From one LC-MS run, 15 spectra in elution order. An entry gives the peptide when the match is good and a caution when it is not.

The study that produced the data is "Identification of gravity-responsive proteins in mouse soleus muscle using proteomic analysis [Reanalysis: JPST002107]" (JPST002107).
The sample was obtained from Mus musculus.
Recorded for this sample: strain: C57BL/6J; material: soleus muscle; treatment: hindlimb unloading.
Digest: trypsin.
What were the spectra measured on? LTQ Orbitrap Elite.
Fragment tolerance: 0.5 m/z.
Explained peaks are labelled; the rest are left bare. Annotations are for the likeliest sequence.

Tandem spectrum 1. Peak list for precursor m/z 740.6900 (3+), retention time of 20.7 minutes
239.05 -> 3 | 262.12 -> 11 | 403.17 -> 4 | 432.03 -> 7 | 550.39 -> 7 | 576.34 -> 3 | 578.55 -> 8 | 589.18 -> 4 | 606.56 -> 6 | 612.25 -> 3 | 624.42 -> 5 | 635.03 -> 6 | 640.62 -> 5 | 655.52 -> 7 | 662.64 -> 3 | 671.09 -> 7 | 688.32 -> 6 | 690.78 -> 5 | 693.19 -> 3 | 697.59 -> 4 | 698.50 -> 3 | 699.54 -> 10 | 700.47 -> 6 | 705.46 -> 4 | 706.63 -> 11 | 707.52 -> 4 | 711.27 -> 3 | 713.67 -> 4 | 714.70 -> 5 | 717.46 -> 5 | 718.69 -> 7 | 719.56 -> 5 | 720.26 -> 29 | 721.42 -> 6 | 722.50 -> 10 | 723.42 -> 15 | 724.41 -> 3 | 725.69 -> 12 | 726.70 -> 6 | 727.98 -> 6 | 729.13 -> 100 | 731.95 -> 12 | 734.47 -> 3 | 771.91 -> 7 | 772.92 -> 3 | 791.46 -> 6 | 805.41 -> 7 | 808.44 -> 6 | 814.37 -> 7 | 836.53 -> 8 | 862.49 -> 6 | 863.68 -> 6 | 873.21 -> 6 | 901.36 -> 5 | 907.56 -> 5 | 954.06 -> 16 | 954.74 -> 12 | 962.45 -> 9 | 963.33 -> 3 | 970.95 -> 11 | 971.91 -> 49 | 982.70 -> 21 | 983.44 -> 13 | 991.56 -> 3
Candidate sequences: not identified

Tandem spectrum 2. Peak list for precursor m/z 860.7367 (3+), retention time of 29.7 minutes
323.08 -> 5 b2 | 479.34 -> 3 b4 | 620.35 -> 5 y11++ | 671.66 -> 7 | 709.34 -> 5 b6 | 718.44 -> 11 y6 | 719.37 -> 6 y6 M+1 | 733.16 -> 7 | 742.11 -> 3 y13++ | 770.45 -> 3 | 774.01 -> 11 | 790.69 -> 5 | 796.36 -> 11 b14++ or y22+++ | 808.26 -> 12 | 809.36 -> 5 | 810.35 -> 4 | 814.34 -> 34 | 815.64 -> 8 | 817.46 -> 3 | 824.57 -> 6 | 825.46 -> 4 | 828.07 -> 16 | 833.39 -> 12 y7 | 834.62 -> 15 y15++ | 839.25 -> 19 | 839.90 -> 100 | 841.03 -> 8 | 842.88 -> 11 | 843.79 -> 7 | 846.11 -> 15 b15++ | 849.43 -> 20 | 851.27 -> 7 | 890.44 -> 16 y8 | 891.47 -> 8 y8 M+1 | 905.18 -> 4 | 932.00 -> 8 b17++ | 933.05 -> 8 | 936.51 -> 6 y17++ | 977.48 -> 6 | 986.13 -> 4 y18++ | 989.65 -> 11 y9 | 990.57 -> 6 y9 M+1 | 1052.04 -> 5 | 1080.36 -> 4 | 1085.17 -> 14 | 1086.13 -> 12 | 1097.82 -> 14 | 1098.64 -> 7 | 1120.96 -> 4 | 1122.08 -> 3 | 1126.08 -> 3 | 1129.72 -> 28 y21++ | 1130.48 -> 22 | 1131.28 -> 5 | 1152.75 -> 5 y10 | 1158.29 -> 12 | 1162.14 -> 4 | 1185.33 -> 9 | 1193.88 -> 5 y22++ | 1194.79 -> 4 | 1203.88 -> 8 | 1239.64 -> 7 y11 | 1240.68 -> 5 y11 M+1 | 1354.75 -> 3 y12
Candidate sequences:
- H(cam)QGVMVGM(ox)GQKDSYVGDEAQSKR (40%)
- (cam)-HQGVMVGM(ox)GQKDSYVGDEAQSKR (35%)

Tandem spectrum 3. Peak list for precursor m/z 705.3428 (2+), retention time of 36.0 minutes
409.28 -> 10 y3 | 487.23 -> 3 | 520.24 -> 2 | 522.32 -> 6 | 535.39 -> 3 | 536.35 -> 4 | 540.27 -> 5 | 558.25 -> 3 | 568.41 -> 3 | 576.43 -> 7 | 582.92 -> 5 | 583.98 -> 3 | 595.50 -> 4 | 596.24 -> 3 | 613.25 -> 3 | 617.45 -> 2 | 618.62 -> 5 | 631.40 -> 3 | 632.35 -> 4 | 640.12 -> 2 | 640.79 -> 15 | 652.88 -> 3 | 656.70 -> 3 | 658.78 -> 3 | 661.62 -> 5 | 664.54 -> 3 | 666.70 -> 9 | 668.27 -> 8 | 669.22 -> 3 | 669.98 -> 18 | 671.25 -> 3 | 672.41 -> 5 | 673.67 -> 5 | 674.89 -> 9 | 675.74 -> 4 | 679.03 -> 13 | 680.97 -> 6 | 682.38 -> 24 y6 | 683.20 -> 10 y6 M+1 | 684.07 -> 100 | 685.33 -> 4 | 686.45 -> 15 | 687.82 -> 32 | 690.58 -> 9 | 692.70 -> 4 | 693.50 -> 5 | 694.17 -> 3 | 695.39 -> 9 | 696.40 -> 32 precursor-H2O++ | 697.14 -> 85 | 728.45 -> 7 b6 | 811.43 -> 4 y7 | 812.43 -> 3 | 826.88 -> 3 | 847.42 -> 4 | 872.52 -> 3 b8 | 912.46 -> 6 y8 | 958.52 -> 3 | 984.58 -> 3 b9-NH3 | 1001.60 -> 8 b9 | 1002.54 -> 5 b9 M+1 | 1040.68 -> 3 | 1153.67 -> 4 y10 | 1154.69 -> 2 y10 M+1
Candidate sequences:
- (carb)-GRLQTESGEFSR (75%)

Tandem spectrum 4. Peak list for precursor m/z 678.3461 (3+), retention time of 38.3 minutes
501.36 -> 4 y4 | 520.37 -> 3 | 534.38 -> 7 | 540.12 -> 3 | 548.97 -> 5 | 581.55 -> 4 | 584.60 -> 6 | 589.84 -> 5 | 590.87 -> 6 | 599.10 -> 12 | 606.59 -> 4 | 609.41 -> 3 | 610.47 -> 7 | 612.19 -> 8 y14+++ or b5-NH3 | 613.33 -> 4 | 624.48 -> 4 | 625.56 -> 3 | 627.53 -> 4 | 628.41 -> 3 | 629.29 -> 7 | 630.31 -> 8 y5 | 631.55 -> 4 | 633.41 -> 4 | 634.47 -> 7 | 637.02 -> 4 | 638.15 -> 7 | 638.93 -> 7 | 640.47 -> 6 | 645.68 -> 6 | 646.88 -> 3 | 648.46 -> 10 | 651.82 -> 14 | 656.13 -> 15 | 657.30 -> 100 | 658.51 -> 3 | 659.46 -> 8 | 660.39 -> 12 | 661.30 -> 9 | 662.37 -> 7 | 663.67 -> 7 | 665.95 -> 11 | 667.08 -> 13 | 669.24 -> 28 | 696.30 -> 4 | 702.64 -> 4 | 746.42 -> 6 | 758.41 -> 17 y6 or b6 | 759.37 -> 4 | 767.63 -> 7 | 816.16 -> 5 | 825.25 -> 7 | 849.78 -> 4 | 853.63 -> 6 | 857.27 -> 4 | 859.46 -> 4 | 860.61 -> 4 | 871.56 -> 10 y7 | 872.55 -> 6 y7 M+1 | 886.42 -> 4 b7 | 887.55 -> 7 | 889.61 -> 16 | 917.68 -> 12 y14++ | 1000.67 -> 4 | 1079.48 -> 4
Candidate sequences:
- AQK(cam)DEEKM(ox)EIQEIQLK (25%)
- AQKD(cam)EEKM(ox)EIQEIQLK (20%)
- (cam)-AQKDEEKM(ox)EIQEIQLK (10%)
- AQKDE(cam)EKM(ox)EIQEIQLK (5%)

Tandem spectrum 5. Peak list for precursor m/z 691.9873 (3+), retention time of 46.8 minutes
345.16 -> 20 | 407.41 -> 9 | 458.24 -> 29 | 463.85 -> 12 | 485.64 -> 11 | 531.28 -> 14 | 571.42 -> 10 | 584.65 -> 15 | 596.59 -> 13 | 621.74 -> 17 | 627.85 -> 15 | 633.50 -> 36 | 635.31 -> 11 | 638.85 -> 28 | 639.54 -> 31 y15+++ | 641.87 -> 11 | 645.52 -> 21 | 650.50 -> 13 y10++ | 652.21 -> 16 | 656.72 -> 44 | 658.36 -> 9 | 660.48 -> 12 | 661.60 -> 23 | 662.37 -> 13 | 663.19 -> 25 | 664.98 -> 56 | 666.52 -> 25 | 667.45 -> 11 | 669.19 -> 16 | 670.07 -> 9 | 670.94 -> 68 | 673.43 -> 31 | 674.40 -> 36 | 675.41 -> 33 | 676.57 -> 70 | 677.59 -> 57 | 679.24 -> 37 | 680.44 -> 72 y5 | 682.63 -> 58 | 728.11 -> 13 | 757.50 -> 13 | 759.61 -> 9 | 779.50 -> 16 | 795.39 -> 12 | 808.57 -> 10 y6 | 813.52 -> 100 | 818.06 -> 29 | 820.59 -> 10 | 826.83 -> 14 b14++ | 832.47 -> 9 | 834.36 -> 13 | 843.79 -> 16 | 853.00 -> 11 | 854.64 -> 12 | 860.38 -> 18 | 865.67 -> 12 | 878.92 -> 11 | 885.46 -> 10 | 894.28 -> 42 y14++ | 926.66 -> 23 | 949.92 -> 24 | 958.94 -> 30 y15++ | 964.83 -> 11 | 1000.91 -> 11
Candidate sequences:
- SAETEKEMATM(cam)KEEFQK (15%)
- SAETEKEMATMK(cam)EEFQK (15%)
- SAETEK(cam)EMATMKEEFQK (5%)
- (cam)-SAETEKEMATMKEEFQK (5%)

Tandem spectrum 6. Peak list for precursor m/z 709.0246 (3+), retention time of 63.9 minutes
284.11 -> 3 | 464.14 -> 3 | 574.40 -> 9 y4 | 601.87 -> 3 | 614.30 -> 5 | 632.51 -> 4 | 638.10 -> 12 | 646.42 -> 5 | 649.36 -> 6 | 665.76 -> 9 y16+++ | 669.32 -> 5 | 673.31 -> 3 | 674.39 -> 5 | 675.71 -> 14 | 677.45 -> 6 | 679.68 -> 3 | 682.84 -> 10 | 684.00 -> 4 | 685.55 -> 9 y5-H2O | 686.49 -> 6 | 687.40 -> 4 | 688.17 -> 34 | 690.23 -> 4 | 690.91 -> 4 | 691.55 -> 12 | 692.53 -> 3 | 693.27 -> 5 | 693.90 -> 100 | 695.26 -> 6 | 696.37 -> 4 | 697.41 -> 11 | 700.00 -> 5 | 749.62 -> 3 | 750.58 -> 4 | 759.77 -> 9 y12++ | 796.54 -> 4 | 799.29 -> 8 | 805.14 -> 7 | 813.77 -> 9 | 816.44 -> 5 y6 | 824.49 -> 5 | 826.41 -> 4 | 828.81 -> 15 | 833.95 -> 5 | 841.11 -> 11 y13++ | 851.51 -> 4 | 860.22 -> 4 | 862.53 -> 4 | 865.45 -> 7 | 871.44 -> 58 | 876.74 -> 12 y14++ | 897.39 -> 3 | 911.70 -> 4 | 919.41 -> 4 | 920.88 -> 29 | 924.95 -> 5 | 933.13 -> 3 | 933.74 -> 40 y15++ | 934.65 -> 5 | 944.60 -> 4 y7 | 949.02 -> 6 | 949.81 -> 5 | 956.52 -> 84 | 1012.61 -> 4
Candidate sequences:
- MKNAYEESLDQLETLK(cam)R (55%)
- MKNAYEESLDQLE(cam)TLKR (5%)

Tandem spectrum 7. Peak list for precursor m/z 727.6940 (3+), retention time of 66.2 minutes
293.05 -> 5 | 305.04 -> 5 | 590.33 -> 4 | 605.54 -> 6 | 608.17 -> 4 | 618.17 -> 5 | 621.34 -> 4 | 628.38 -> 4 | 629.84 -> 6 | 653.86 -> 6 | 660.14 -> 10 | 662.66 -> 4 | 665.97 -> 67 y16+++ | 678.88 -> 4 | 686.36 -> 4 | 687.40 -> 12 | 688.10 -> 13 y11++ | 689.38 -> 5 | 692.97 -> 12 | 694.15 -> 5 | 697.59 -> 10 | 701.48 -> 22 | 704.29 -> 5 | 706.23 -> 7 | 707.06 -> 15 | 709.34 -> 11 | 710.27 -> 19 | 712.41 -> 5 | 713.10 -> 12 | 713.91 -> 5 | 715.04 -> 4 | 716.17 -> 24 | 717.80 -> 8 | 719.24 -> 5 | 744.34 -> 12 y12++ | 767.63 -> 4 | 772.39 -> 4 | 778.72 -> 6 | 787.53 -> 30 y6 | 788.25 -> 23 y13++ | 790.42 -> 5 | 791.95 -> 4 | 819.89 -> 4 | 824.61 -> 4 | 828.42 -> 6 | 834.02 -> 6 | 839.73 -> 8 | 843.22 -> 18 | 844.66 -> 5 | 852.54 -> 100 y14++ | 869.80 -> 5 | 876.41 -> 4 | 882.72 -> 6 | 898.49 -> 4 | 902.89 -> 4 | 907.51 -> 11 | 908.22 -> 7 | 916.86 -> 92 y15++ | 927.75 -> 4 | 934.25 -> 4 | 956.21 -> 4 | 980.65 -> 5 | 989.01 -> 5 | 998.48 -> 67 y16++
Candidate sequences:
- NAYEESLDQ(deam)LETLKRENK (50%)
- NAYEESLDQLETLKREN(deam)K (10%)

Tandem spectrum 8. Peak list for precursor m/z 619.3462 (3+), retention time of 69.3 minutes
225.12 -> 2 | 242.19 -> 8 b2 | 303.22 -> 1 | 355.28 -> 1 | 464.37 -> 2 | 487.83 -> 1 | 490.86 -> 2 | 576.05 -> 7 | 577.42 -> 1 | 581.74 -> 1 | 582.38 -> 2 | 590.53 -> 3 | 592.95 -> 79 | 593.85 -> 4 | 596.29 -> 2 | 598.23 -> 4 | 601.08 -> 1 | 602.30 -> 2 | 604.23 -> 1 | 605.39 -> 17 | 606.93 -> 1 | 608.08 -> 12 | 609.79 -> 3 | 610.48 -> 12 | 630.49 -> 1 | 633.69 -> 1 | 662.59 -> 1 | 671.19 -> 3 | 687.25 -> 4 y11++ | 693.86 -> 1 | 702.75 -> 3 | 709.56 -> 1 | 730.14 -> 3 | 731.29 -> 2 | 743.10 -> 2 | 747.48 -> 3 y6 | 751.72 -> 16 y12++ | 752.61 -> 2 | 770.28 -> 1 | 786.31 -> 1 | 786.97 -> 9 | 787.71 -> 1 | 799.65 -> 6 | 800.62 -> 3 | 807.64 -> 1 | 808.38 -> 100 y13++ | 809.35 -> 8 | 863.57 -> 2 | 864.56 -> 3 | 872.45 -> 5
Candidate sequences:
- IQLELNQVK(carb)SEIDRK (25%)

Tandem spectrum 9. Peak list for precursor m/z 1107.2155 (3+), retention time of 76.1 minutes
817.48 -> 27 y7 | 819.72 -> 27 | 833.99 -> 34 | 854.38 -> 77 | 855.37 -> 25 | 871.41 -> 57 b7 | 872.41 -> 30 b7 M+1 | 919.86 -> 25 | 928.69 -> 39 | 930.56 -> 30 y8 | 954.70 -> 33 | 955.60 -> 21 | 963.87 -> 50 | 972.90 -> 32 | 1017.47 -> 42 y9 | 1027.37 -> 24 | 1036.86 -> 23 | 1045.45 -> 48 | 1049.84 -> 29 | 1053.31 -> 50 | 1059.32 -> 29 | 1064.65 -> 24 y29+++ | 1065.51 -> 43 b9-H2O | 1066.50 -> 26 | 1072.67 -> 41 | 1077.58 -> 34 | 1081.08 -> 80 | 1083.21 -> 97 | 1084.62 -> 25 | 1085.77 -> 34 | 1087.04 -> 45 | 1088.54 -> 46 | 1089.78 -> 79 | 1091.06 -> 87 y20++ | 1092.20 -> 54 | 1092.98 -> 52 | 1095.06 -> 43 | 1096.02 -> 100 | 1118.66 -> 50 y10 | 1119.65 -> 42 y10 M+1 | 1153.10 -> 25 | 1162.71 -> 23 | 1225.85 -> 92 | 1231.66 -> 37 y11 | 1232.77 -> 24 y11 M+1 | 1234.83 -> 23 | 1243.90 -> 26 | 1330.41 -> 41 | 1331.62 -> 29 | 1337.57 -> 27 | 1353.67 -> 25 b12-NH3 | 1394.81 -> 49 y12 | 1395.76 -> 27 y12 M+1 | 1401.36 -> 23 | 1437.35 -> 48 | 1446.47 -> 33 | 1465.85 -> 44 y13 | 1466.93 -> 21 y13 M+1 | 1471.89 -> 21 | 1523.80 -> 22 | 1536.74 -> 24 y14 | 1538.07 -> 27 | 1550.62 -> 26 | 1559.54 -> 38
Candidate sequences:
- QREEQAEPDGTEVADKAAYLTSLNSAD(cam)LLK (30%)

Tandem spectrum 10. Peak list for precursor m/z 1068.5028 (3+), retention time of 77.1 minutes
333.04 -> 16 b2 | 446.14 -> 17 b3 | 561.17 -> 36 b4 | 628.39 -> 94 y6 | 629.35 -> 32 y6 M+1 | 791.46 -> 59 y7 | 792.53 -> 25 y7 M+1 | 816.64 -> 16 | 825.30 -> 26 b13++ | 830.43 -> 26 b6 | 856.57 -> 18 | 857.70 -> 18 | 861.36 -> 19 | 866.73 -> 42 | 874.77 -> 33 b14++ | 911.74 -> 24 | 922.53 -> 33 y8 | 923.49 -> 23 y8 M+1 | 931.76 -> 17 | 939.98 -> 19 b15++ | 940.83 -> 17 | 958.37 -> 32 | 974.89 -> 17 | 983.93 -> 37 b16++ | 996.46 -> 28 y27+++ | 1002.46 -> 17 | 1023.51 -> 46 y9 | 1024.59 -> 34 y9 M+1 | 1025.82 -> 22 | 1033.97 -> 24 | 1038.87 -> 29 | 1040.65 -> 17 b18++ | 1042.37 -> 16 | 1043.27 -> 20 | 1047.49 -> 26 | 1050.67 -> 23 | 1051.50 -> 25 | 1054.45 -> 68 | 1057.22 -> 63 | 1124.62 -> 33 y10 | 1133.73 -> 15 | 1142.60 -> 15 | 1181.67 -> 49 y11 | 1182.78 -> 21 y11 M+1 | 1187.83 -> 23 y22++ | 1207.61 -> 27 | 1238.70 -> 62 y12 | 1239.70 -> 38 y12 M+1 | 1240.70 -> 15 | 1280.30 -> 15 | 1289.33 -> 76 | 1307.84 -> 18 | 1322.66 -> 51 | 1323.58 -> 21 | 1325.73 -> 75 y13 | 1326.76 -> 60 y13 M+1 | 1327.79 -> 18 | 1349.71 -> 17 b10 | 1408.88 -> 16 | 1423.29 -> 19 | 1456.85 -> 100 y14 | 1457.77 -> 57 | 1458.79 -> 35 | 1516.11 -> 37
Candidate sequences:
- (cam)-C(cam)DIDIRKDLYANNVMSGGTTMYPGIADR (85%)
Calculated mass: 3202.4846 Da | Cleavages seen: 16 of 27

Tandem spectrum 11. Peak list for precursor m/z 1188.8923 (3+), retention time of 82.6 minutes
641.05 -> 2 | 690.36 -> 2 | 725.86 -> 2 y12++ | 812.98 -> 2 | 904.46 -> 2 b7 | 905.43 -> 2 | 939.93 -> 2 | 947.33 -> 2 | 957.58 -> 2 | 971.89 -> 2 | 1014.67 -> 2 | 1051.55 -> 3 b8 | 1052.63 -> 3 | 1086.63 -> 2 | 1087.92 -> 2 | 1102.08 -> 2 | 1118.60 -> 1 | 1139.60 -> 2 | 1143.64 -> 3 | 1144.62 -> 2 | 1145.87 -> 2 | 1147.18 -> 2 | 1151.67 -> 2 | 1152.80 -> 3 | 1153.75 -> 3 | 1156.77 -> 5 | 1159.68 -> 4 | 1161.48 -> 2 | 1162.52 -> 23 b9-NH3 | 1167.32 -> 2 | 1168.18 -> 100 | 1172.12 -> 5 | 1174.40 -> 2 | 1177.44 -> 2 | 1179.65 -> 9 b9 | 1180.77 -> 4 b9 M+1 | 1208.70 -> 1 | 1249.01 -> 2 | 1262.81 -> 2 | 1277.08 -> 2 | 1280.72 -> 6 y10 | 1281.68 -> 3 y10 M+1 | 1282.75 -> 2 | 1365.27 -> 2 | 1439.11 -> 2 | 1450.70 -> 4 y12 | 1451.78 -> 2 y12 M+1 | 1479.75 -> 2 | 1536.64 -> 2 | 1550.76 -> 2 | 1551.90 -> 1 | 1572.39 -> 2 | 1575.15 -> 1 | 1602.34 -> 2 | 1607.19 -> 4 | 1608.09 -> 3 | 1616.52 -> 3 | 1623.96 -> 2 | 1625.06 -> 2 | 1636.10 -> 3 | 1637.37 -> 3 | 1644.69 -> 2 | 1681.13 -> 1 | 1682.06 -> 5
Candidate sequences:
- FRC(cam)PETLFQPSFIGM(ox)ESAGIH(cam)ETTYNSIMK (15%)
- FRC(cam)PETLFQPSFIGM(ox)ESAGIHE(cam)TTYNSIMK (10%)
- FRC(cam)PETLFQPSFIGM(ox)ESAGIHETTYNSIM(cam)K (5%)

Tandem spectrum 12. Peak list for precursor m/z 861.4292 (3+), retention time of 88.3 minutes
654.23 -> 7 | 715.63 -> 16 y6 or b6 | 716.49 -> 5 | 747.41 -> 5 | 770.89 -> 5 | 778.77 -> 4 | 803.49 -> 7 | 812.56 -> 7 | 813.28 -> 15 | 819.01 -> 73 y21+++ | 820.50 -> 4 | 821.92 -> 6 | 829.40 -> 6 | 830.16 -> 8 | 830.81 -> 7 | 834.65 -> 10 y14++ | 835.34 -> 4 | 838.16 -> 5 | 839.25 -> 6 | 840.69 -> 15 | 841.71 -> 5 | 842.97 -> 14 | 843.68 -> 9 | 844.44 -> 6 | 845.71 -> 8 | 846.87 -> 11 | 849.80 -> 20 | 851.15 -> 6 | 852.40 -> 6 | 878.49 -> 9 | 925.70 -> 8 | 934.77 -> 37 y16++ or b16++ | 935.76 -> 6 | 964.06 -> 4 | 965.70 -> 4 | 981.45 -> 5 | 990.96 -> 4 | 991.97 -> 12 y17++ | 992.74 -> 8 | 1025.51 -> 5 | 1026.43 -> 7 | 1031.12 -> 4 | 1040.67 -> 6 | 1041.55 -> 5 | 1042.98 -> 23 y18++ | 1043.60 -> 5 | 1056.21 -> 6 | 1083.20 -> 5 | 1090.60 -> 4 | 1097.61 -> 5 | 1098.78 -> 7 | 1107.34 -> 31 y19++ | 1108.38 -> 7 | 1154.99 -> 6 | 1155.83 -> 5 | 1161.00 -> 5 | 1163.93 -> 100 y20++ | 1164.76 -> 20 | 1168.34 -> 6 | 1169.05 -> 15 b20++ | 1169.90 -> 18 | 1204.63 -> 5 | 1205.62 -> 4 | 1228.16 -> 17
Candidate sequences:
- KKLETDISQIQGEMEDIVQEAR + a sodium ion in place of a proton (+21.982 Da) (site open) (90%)

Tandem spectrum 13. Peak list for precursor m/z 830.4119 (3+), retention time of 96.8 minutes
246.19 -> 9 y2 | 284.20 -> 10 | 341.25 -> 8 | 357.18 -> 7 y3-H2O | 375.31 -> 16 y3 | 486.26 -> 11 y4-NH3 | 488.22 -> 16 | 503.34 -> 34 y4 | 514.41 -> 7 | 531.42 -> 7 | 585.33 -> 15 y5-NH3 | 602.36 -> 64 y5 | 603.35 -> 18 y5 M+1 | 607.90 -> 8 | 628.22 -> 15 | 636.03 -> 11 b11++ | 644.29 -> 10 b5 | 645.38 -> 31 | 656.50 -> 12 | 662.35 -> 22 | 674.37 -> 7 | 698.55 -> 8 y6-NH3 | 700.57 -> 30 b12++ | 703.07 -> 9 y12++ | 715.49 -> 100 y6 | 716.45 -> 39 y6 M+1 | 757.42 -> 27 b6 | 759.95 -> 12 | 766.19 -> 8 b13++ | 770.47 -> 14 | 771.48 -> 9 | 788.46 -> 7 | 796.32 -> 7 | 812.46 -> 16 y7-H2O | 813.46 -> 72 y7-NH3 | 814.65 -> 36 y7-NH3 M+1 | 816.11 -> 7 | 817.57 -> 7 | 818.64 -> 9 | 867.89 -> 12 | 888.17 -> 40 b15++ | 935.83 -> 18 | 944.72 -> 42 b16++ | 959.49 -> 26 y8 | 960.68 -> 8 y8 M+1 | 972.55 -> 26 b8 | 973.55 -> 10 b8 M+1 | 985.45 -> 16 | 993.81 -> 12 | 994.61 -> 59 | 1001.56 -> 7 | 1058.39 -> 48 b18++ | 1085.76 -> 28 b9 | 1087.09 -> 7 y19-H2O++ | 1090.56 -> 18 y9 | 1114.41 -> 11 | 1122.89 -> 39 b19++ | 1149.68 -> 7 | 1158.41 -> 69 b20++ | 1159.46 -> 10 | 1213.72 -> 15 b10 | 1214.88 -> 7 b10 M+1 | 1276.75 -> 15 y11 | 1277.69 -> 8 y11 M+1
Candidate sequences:
- (cam)-KLETDISQIQGEMEDIVQEAR (30%)
- K(cam)LETDISQIQGEMEDIVQEAR (20%)
- KLETD(cam)ISQIQGEMEDIVQEAR (15%)
- KLE(cam)TDISQIQGEMEDIVQEAR (10%)

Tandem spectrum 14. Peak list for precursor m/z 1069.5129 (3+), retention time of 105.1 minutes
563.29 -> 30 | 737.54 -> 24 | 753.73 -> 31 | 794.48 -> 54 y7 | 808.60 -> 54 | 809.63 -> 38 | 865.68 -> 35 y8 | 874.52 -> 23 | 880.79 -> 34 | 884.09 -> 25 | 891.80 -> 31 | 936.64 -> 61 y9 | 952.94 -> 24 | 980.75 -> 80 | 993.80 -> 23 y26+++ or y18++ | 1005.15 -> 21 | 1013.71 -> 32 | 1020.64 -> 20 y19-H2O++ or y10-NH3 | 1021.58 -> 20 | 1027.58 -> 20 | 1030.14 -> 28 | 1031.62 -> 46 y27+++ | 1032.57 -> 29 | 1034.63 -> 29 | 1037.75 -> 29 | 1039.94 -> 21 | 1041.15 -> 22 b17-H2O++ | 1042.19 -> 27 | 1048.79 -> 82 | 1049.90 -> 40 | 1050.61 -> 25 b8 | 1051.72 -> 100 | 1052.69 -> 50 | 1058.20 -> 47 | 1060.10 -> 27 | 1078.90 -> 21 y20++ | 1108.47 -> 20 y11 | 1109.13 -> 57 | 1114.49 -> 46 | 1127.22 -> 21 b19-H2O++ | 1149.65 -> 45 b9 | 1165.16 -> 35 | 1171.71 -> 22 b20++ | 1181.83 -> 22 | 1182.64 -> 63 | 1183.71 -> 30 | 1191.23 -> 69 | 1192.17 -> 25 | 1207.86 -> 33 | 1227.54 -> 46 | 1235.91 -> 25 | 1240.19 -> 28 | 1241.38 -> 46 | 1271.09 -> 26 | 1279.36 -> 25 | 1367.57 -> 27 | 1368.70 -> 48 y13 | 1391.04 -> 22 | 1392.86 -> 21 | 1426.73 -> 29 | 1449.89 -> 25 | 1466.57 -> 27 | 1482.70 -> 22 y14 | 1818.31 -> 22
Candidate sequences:
- DIKEKLC(cam)YVALDFENEMATAASSSSLE(cam)K (20%)
- DIKEKLC(cam)YVALDFENE(cam)MATAASSSSLEK (15%)
- DIKEKLC(cam)YVALD(cam)FENEMATAASSSSLEK (10%)
- DIKEKLC(cam)YVALDFE(cam)NEMATAASSSSLEK (5%)

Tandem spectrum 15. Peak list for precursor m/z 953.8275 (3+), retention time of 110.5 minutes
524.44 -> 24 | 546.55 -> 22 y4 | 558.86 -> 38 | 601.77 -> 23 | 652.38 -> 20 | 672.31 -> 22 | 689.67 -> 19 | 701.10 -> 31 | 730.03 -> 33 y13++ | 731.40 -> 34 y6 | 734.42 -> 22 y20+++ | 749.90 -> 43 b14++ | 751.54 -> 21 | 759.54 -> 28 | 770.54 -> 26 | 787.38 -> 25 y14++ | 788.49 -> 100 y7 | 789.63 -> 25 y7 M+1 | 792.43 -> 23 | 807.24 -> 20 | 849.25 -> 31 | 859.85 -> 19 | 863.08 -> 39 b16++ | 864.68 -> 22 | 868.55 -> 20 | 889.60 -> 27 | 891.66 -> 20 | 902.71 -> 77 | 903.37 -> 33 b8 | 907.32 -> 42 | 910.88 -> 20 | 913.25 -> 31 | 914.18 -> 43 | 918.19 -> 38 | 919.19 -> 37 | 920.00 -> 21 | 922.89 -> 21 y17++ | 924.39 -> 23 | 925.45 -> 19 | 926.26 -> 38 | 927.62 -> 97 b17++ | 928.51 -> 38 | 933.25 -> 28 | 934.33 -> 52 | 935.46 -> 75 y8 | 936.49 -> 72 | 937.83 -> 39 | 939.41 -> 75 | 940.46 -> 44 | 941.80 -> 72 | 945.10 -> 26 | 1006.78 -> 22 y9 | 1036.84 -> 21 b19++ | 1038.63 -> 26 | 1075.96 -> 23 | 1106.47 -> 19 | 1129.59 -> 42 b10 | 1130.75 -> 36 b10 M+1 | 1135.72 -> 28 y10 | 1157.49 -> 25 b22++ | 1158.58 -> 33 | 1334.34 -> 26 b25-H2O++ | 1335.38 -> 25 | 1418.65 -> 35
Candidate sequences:
- MQGTLEDQIISANPLLEAFGNAK(carb)TVR (40%)